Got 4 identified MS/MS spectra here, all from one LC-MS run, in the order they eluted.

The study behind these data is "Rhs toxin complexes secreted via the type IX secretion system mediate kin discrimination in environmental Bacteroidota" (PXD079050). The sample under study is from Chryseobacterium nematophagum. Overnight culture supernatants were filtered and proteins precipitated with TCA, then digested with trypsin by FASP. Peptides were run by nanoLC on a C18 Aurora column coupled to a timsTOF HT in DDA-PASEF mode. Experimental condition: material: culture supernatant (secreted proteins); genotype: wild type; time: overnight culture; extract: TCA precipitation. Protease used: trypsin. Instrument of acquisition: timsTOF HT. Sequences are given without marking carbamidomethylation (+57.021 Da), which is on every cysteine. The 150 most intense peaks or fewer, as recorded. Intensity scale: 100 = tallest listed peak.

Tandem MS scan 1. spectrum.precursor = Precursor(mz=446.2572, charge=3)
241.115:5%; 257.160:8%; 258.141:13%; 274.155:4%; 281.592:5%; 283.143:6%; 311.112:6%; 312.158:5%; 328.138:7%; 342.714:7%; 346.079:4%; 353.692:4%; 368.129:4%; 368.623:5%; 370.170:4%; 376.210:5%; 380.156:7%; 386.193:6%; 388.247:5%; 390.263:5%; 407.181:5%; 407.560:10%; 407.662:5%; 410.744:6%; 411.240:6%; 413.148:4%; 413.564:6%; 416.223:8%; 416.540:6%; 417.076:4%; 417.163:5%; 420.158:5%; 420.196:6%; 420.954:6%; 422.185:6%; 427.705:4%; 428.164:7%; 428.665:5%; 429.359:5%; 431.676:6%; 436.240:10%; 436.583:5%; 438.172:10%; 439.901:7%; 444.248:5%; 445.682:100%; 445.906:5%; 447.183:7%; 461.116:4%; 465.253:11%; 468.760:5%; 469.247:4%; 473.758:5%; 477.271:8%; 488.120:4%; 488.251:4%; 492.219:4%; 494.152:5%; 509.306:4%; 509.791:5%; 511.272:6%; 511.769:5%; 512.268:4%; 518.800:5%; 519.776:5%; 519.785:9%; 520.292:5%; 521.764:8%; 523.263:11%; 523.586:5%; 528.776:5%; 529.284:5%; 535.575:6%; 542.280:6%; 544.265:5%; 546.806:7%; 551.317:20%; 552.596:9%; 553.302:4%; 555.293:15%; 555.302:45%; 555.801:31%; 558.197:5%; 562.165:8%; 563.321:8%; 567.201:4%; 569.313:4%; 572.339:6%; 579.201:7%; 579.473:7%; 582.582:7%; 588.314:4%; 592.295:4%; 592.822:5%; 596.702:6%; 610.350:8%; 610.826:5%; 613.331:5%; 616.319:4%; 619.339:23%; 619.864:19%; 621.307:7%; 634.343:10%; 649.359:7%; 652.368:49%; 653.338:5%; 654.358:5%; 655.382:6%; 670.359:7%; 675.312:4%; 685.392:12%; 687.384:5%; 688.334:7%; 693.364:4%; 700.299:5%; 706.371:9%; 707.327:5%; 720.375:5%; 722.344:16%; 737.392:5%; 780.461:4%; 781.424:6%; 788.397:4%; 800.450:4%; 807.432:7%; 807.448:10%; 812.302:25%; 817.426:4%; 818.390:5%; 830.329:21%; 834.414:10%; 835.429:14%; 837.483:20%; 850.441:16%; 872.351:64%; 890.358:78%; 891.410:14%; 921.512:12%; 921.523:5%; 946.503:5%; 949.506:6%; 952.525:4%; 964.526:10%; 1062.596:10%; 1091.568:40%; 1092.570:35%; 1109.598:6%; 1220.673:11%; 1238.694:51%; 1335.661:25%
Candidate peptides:
- VKASNGKTYIQK (high)
Labelled peaks:
ion	m/z
y2-18	257.16
y2-17	258.14
y9-17^2	511.27
y9-17^2 iso1	511.77
y9-17^2 iso2	512.27
y9^2	519.79
y4	551.32
y10^2	555.30
y10^2 iso1	555.80
y11-18^2	610.35
y11-17^2	610.83
y11^2	619.34
y5	652.37
b7	685.39
y6	780.46
y7	837.48
a9	921.51
b9	949.51
b10	1062.60
y10-18	1091.57
y10-18 iso1	1092.57
y10	1109.60
y11-17	1220.67

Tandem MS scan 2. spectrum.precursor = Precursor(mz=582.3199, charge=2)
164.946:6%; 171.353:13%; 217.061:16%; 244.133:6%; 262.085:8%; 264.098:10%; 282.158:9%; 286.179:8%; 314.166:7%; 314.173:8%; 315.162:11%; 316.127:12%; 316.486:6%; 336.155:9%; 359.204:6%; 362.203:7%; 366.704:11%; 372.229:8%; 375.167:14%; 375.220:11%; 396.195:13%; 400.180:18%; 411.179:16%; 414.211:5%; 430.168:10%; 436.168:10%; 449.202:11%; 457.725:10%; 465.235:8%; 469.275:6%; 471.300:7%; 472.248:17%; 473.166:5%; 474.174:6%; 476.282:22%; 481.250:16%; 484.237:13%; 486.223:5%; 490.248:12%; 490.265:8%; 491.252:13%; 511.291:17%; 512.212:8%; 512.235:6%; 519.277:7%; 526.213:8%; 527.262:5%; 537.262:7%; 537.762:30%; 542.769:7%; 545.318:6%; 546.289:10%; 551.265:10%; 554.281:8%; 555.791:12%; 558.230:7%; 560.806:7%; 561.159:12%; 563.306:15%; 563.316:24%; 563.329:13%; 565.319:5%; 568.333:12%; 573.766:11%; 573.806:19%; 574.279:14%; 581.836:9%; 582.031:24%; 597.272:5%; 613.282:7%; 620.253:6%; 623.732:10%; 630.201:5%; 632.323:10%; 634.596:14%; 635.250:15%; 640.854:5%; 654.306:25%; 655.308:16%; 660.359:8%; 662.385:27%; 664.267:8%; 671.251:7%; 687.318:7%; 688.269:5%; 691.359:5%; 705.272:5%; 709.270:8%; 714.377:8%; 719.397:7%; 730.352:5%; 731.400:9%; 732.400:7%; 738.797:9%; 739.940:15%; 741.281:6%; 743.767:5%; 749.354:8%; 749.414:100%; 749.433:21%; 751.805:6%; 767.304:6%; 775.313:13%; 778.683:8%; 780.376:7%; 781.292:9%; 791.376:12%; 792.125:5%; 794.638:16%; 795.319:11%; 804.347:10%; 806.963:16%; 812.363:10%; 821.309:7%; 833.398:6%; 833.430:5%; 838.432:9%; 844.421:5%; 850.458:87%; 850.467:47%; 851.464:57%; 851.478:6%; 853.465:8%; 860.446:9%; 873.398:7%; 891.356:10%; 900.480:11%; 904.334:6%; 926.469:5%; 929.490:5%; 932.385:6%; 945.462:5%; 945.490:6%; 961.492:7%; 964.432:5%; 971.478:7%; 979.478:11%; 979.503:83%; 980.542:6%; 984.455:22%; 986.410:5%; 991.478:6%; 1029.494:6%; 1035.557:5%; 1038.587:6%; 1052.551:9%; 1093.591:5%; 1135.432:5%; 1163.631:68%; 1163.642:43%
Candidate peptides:
- ALETSVSSNKK (high)
Labelled peaks:
ion	m/z
y5^2	282.16
a3	286.18
b3	314.17
y7-17^2	366.70
y3-17	372.23
y4	476.28
y9-18^2	481.25
b5-18	484.24
y9^2	490.25
y5-17	546.29
y5	563.32
p-17^2	573.81
y6	662.39
y7-18	731.40
y7-18 iso1	732.40
y7	749.41
y8-17	833.43
y8	850.47
y9-18	961.49
y9	979.50
p	1163.63

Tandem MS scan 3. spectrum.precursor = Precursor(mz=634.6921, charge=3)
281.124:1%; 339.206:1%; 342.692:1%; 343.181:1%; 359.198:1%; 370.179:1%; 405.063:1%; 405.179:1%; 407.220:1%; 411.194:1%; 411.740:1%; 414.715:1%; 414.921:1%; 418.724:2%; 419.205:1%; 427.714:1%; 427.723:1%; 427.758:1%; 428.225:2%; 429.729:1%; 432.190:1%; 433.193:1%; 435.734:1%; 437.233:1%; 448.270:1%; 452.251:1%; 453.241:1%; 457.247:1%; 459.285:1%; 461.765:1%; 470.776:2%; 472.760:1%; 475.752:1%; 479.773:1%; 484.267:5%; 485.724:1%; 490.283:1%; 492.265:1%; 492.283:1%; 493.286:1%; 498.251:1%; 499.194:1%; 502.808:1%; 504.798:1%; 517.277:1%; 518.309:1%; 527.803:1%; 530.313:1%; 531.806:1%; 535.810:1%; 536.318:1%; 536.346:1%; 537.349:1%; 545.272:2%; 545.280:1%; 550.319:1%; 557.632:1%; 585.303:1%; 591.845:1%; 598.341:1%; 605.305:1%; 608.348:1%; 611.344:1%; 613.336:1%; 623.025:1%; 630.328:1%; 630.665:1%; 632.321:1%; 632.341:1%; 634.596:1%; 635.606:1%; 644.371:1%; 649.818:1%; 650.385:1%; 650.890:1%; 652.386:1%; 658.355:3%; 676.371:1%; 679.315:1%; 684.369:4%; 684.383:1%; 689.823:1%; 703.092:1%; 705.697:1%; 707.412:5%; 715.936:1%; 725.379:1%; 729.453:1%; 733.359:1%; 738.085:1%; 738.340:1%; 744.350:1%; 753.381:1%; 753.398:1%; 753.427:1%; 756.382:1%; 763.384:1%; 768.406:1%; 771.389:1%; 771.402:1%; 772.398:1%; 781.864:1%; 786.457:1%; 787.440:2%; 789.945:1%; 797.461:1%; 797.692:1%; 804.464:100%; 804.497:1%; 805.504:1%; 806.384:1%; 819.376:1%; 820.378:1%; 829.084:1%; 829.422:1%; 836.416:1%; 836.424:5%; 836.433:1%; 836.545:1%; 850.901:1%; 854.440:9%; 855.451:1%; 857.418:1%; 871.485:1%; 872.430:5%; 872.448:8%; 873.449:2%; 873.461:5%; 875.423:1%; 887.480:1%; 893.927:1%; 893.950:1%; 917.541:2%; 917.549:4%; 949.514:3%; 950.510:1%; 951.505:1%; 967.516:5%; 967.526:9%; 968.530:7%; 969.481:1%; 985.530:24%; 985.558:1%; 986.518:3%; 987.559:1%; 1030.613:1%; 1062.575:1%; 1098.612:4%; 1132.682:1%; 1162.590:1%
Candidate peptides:
- NNKIDVSTLIPGNYILK (high)
Labelled peaks:
ion	m/z
b6^2	342.69
b8-18^2	427.72
int PGNY	432.19
b4-17	453.24
b9-18^2	484.27
y4	536.35
int PGNYI	545.27
b5	585.30
b11^2	598.34
y5	650.39
y12-17^2	650.89
int PGNYIL	658.36
b6	684.37
y6	707.41
b7-18	753.40
b7	771.40
y7-17	787.44
y7	804.46
b8-18	854.44
b8	872.45
b8 iso1	873.45
y8	917.55
b9-18	967.53
b9-18 iso1	968.53
b9	985.53
b10	1098.61

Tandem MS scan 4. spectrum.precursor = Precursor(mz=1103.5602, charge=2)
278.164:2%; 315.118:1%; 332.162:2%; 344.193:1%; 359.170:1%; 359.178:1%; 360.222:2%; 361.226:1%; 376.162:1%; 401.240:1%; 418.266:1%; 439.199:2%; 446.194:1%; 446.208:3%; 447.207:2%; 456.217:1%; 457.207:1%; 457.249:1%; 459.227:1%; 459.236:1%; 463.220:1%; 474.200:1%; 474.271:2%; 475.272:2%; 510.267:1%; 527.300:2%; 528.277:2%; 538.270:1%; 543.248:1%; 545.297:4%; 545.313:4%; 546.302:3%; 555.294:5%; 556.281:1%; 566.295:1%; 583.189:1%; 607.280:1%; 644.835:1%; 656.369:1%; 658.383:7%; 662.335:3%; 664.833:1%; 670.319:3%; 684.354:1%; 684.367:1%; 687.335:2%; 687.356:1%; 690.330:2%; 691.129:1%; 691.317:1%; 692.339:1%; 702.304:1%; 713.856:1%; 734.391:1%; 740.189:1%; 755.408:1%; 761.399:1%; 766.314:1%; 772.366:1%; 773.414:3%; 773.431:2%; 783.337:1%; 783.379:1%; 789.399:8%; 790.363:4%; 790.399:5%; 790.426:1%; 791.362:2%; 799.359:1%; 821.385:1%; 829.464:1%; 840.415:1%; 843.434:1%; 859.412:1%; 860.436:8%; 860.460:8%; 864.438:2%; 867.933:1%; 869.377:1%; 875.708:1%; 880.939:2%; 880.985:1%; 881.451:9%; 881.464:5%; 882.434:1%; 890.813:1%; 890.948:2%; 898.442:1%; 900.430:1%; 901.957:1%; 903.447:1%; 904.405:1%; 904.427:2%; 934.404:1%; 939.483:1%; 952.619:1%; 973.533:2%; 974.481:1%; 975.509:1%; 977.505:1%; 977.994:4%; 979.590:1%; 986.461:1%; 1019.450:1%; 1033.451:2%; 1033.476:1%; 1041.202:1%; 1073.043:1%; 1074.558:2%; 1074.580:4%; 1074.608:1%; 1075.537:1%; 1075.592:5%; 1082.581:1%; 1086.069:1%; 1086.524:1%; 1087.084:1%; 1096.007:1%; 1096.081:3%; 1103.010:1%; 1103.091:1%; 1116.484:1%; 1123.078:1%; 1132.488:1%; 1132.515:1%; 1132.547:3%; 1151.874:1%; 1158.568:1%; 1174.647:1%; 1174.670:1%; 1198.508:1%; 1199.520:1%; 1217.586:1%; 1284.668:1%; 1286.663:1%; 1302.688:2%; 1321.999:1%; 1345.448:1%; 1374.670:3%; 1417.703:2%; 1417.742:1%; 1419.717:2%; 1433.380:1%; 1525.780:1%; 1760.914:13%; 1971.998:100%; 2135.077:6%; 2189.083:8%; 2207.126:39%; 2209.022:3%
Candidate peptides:
- AYPNPFVDEVTISDIANVNK (high)
Labelled peaks:
ion	m/z
b3	332.16
int NPF	359.17
y3	360.22
int VTIS	401.24
b4	446.21
b4 iso1	447.21
y4-17	457.25
int PFVD	459.23
y4	474.27
y5-17	528.28
b5	543.25
y5	545.30
y5 iso1	546.30
int PNPFV	555.29
y6	658.38
a6	662.34
int PNPFVD	670.32
int PFVDEV	687.34
b6	690.33
y7-18	755.41
a7	761.40
b7-17	772.37
y7	773.41
b7	789.40
b7 iso1	790.40
y8-17	843.43
y8	860.44
b8	904.43
y9	973.53
y18-18^2	977.51
y18-17^2	977.99
b9	1033.45
y10	1074.58
y10 iso1	1075.59
b10	1132.55
y12-18	1284.67
y12	1302.69
y13	1417.70
y16	1760.91
y18	1972.00
y19	2135.08